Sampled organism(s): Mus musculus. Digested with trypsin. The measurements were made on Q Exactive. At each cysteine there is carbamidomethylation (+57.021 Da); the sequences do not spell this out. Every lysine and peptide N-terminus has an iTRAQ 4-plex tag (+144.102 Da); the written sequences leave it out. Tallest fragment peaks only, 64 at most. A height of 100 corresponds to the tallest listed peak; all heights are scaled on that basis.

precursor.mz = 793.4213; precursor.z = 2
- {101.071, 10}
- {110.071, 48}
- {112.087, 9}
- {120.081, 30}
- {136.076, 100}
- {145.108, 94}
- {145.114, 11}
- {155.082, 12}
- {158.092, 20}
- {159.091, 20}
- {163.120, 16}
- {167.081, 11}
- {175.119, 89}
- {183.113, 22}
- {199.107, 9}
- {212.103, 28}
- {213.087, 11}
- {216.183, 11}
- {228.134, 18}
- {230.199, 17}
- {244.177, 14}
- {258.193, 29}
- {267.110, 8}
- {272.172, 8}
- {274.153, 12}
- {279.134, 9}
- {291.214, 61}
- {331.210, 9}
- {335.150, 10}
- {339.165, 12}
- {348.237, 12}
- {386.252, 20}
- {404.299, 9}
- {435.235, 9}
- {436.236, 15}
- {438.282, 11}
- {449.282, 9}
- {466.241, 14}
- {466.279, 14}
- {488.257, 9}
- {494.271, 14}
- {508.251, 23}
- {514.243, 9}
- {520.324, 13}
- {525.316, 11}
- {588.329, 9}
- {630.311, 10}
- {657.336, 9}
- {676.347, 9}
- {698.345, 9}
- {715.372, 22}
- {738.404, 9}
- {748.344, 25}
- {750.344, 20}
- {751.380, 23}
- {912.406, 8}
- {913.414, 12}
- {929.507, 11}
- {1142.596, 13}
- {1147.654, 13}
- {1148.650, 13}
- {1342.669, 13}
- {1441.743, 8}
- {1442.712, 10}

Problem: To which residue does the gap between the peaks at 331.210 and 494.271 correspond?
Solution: Here the gap is 163.061, a match for tyrosine (Y) with its residue mass of 163.063.

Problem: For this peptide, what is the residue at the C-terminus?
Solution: Arginine, symbol R.

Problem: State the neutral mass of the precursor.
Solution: That works out to 1584.828 Da: (m/z − 1.00728) × 2.

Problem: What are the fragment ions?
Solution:
ion	m/z
y1 +R	175.119
y6	715.372
y8 +TI	929.507
y11 +SYY	1342.669
b1 +V	244.177
b2 +S	331.210
b3 +Y	494.271
b4 +Y	657.336
y1-NH3	158.092
y6-NH3	698.345
a1	216.183
a3	466.279
Imm-R-NH3	112.087
Imm-Y	136.076
whole tag	145.108

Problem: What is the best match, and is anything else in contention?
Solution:
#1 VSYYTIPNLTDR - 0.99

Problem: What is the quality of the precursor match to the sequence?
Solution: The calculated m/z equals 793.4208; accordingly, the error equals +0.7 ppm.

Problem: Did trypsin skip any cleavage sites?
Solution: Zero.